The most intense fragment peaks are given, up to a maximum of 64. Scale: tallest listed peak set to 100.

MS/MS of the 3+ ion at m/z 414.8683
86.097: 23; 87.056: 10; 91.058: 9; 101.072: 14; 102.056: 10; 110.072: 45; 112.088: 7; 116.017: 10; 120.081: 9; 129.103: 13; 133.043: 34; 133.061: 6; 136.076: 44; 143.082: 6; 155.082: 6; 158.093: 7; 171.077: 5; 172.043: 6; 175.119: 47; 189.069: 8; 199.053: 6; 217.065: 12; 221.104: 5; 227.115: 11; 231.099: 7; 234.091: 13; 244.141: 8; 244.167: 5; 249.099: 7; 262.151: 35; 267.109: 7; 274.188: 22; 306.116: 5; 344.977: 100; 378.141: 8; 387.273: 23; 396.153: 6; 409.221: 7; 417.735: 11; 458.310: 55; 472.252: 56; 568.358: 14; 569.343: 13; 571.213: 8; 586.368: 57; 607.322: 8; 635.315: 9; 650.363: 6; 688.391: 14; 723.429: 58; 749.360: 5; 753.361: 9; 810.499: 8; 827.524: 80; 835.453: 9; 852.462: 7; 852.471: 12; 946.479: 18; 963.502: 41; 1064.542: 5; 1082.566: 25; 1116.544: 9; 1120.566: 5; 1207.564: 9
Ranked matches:
1) C(cam)TEEHQALVR, 99%
Modified residues: carbamidomethylation on C1
Monoisotopic mass: 1241.5823 Da
Precursor mass error: +0.6 ppm
Share of listed intensity explained: 49%
Cleavages seen: 8 of 9
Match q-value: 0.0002
Precursor neutral mass: 1241.583 Da
Stretches of unproven order: T2-E3
Fragment ions: 86.097 is immonium L/I, 101.072 is immonium Q, 102.056 is immonium E, 110.072 is immonium H, 112.088 is immonium R-NH3, 133.043 is a(1), 158.093 is y(1)-NH3, 175.119 is y(1), 231.099 is int TE, 234.091 is a(2), 249.099 is int EH-H2O, 267.109 is int EH, 274.188 is y(2), 378.141 is int EEH-H2O, 387.273 is y(3), 396.153 is int EEH, 417.735 is y(7)-H2O^2+, 458.310 is y(4), 569.343 is y(5)-NH3, 586.368 is y(5), 723.429 is y(6), 835.453 is y(7)-NH3, 852.471 is y(7), 963.502 is y(8)-H2O, 1064.542 is y(9)-H2O, 1082.566 is y(9)

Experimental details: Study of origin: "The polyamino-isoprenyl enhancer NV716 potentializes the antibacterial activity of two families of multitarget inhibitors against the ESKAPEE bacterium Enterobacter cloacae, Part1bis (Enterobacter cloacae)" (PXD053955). Organism of origin: Enterobacter cloacae. Proteolysis: trypsin. Spectrometer: Q Exactive Plus. Multiply charged fragments may be listed at their singly charged m/z, since the data were charge-deconvoluted.